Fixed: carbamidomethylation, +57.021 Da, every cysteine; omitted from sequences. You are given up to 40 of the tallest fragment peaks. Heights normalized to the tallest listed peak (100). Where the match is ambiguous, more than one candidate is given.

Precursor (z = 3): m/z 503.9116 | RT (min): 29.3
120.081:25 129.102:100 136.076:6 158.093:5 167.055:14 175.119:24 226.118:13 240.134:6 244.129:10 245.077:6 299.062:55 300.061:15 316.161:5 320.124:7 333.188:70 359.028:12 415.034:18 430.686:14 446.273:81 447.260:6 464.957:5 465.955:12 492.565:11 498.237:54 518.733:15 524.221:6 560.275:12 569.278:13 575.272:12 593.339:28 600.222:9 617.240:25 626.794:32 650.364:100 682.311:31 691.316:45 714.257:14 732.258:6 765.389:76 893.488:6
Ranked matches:
#1 KEDEDKDGFISAR	almost certain
Modifications: none
Formula: C63H100N18O25
Theoretical neutral mass: 1508.7107 Da
Precursor error: +1.5 ppm
Share of listed intensity explained: 68%
Peaks accounted for:
* 120.081 = imm F
* 158.093 = y1-NH3
* 175.119 = y1
* 240.134 = b2-H2O
* 244.129 = int. DK
* 245.077 = int. ED
* 316.161 = y3-NH3
* 320.124 = int. DGF
* 333.188 = y3
* 430.686 = b7(2+)
* 446.273 = y4
* 498.237 = precursor-NH3(3+)
* 524.221 = b9-NH3(2+)
* 560.275 = y10-H2O(2+)
* 569.278 = y10(2+)
* 593.339 = y5
* 617.240 = b5
* 626.794 = y11(2+)
* 650.364 = y6
* 682.311 = y12-H2O(2+)
* 691.316 = y12(2+)
* 765.389 = y7
* 893.488 = y8

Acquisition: Sample origin: Homo sapiens. Peptides were fragmented with HCD.